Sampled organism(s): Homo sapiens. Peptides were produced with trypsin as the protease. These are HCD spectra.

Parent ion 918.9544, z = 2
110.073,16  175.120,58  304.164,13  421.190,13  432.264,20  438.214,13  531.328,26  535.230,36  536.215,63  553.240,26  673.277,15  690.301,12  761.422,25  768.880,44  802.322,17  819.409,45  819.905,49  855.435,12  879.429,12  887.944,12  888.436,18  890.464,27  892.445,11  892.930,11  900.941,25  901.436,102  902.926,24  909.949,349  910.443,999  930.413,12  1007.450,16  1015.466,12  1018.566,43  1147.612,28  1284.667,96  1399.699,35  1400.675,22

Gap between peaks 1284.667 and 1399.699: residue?
Gap: 115.032 | Match: aspartate (D) | Residue mass: 115.027

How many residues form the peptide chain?
Residue count: 15.

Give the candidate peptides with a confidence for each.
QATHDHEKETEVKER
Confidence in the match: 99%
Lower-ranked matches: none

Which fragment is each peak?
y1	175.120
y2	304.164
y3	432.264
y4	531.328
y6	761.422
y7	890.464
y8	1018.566
y9	1147.612
y10	1284.667
y11	1399.699
y12^2+	768.880
y13^2+	819.409
b4	438.214
b5	553.240
b6	690.301
b4-NH3	421.190
b5-H2O	535.230
b5-NH3	536.215
b6-NH3	673.277
b7-NH3	802.322
b8-NH3	930.413
p-H2O^2+	909.949
p-NH3^2+	910.443
immonium H	110.073
y13^2+ 13C	819.905

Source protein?
High mobility group protein 20A (HMG20A, Q9NP66), residues 199 to 213.

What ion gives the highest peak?
m/z 910.443, ion p-NH3^2+, the whole peptide after loss of ammonia.

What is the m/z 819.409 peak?
That's y13^2+ at m/z 819.409, in other words the last 13 residues (THDHEKETEVKER), charge 2+.